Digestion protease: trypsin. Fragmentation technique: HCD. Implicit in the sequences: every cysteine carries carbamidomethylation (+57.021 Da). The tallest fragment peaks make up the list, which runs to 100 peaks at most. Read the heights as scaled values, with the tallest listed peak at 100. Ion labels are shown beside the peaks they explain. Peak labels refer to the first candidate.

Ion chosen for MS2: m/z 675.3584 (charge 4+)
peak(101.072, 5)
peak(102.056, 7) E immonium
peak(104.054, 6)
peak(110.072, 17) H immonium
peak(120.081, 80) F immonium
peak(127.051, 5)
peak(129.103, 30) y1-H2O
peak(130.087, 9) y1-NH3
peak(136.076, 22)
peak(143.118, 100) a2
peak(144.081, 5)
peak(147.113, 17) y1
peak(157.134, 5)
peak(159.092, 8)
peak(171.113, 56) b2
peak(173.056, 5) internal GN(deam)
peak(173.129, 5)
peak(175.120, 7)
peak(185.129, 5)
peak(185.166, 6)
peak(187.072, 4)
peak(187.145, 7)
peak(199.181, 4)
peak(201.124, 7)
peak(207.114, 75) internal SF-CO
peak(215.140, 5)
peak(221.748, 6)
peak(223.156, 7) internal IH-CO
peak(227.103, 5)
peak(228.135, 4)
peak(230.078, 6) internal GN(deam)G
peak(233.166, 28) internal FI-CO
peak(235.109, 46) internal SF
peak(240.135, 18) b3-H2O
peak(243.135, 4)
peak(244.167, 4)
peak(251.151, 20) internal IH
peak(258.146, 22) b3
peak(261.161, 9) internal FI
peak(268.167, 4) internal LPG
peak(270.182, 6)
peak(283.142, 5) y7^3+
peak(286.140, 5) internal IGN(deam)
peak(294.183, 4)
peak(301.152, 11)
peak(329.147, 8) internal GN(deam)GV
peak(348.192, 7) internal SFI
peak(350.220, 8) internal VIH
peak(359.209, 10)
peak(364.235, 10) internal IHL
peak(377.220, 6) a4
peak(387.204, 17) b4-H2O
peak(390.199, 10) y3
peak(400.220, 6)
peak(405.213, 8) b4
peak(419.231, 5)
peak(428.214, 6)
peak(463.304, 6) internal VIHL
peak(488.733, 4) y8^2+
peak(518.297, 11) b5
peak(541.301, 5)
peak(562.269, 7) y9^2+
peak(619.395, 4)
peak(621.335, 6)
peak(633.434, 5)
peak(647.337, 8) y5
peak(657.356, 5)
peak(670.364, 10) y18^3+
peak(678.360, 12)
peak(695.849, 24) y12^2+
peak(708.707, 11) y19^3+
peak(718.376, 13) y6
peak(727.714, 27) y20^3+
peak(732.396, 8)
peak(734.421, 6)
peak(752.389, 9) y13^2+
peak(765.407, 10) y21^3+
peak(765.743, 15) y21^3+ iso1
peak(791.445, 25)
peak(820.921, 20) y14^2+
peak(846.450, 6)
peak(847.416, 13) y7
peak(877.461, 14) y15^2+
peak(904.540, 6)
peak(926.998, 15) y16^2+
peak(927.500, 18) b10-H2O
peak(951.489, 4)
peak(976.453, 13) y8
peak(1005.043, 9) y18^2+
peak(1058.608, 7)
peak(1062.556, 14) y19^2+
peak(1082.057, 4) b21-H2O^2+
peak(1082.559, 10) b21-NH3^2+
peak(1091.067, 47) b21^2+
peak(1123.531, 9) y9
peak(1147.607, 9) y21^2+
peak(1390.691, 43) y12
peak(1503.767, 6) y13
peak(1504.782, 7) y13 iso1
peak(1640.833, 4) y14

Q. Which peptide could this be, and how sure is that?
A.
1. AVSFIGN(deam)GVVIHLPGLFEEAEKNEK, 0.99

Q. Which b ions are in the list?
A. b2, b3, b4, b5 and b21.

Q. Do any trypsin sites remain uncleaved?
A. Missed cleavages: 1; C-terminal to K22.

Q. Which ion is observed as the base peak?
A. The signal at m/z 143.118 corresponds to a2, namely the first 2 residues (AV), charge 1+, minus CO.

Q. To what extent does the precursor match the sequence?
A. The theoretical value, m/z 675.3576, yields a relative error of +1.2 ppm.